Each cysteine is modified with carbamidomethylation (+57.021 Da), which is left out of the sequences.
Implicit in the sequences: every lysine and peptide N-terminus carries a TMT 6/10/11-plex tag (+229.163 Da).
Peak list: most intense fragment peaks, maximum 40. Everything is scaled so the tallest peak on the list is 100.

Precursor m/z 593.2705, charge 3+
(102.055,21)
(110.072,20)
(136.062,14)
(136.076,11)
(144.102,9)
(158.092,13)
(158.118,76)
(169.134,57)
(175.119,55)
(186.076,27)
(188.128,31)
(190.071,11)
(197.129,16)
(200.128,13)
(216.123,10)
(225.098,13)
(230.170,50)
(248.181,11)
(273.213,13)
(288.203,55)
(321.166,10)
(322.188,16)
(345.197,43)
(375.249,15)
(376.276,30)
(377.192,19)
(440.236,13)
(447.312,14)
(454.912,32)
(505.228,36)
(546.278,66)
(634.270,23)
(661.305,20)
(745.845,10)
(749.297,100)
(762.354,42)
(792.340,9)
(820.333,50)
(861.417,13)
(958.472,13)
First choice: DCEDAPVTDSHFR, 0.99
Calculated monoisotopic mass: 1776.7940 Da
Matched intensity: 61%
Bonds covered: 11 of 12
Taxon: Mus musculus
Precursor neutral mass: 1776.790 Da
Residues the ladder does not order: S10-H11
Marked peaks:
  749.297 b4
  546.278 y4
  169.134 internal-PV-CO
  175.119 y1
  820.333 b5
  230.170 cleaved tag
  345.197 b1
  762.354 y6
  505.228 b2
  634.270 b3
  102.055 imm(E)
  661.305 y5
  110.072 imm(H)
  322.188 y2
  197.129 internal-PV
  958.472 y8
  158.092 y1-NH3
  225.098 internal-SH
  861.417 y7
  792.340 a5

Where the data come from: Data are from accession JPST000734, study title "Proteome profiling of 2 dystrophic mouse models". Material from Mus musculus was analysed. The sample: strain: C57BL/6 background; material: tibialis anterior muscle; health: mixed: healthy and Duchenne muscular dystrophy models; time: 16 weeks of age; multiplexed genotypes: wild type, mdx, mdx52 (3 mice each); fraction: IEF fraction 16. The proteins underwent trypsin digestion. Acquired on Q Exactive with HCD.